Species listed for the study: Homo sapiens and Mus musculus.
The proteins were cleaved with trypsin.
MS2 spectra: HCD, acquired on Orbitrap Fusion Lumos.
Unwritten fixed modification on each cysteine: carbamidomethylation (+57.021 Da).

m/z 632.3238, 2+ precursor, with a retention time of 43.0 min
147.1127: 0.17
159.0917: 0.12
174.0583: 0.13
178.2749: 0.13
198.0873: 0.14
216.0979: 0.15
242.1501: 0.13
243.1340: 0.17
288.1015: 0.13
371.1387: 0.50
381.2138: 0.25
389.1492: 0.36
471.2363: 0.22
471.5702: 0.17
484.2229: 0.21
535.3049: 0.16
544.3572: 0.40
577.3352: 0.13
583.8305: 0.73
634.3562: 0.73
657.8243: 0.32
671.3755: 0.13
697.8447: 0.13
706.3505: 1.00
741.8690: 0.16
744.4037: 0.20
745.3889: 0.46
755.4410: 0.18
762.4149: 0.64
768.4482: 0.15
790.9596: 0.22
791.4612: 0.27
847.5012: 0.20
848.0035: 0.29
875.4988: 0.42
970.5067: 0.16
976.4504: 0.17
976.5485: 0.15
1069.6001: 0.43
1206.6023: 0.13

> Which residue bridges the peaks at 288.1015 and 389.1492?
Delta = 101.0477; match: threonine (T) (residue mass 101.0477).

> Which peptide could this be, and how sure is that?
(+42.01)-MNTLQGPVSFK
Certainty: 99%

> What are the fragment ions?
y1 147.1127
b1 174.0583
int NT-H2O 198.0873
int NT 216.0979
int LQ 242.1501
b2 288.1015
b3-H2O 371.1387
y3 381.2138
b3 389.1492
b4-H2O 484.2229
y5 577.3352
y6 634.3562
y7-H2O 744.4037
y7-NH3 745.3889
y7 762.4149
y8 875.4988
y9 976.5485

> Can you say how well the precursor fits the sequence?
Error +0.1 ppm vs. calculated m/z 632.3237.